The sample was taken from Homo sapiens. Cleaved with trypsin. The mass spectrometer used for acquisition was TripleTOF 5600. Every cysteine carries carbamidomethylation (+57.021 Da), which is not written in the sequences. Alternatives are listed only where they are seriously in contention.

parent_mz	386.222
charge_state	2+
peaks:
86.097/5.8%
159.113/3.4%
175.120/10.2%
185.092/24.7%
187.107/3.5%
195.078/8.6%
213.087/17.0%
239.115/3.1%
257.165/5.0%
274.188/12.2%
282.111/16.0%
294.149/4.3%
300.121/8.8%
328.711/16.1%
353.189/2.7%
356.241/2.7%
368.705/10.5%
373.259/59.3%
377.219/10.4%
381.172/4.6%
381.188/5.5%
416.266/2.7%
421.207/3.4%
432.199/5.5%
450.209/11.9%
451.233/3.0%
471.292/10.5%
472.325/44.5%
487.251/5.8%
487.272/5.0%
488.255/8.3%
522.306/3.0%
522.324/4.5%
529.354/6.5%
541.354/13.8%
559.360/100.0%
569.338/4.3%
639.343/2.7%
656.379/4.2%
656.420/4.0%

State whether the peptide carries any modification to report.
No modification to report.

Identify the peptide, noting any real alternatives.
DPSVVVR (confidence 0.99)

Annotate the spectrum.
559.36 -> y(5) | 373.26 -> y(3) | 472.33 -> y(4) | 185.09 -> a(2) | 213.09 -> b(2) | 328.71 -> y(6) 2+ | 282.11 -> b(3)-H2O | 541.35 -> y(5)-H2O | 274.19 -> y(2) | 377.22 -> p-H2O 2+ | 175.12 -> y(1) | 300.12 -> b(3) | 195.08 -> b(2)-H2O | 257.17 -> y(2)-NH3 | 381.17 -> b(4)-H2O | 656.42 -> y(6) | 187.11 -> SV internal | 159.11 -> SV-CO internal

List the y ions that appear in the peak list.
y1, y2, y3, y4, y5 and y6.